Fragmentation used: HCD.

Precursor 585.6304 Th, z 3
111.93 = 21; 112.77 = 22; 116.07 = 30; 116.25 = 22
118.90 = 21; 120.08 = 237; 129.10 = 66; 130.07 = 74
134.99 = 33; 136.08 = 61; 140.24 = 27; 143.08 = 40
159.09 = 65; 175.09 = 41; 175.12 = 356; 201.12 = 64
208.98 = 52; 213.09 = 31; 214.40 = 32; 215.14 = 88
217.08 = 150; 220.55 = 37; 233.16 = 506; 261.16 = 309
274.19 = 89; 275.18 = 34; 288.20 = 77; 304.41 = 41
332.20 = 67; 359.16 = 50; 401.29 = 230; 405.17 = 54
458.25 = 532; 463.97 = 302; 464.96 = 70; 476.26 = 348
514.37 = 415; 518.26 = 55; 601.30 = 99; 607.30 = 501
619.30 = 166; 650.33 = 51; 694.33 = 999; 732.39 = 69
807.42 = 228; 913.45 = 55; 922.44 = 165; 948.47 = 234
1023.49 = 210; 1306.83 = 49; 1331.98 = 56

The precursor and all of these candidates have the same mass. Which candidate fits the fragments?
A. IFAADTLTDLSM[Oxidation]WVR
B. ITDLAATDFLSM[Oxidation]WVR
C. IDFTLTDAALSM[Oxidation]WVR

Candidate A.

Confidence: highly likely, 85%
Other possibilities: IFAADTLTDLSMW[Oxidation]VR [less likely, 15%]
Ions assigned (best match):
mz,ion
175.12,y1
274.19,y2
607.30,y4
694.33,y5
807.42,y6
922.44,y7
1023.49,y8
261.16,b2
332.20,b3
518.26,b5
619.30,b6
732.39,b7
948.47,b9
601.30,b6-H2O
233.16,a2
143.08,AA internal
201.12,LS internal
215.14,TL internal
217.08,DT internal
359.16,AADT internal
120.08,immonium F
159.09,immonium W